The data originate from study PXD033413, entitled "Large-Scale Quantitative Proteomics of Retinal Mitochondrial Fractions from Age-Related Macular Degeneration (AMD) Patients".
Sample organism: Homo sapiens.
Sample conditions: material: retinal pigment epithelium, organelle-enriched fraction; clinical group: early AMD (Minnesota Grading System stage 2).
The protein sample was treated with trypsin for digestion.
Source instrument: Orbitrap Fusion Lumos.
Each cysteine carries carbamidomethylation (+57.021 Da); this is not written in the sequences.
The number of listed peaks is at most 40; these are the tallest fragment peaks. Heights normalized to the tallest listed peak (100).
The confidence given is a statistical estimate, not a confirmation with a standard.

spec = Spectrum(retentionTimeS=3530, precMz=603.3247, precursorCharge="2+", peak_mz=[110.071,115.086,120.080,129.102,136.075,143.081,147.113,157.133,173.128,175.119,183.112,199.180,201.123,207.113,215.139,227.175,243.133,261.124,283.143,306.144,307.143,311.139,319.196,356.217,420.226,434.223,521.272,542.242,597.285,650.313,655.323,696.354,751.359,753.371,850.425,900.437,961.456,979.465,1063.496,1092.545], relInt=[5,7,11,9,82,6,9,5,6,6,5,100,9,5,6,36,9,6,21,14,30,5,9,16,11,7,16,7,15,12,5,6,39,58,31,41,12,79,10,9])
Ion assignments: y1 = 147.113; y2 = 307.143; y3 = 420.226; y4 = 521.272; y5 = 650.313; y6 = 751.359; y7 = 850.425; y8 = 979.465; y9 = 1092.545; b2 = 227.175; b3 = 356.217; y1-H2O = 129.102; y8-H2O = 961.456; a2 = 199.180; VT-CO internal = 173.128; VT-H2O internal = 183.112; VT internal = 201.123; TI internal = 215.139; IE internal = 243.133
Peptide candidates:
1. LIEVTETICK (0.99)
Modified residues: only the fixed ones | Elemental formula: C52H92N12O18S | Calculated monoisotopic mass: 1204.6373 Da | Share of listed intensity explained: 57% | Cleavages seen: 9 of 9 | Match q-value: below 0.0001 | Source protein: Protein canopy homolog 3 (CNPY3, Q9BT09) | Protein positions: 96-105 | Precursor neutral mass: 1204.635 Da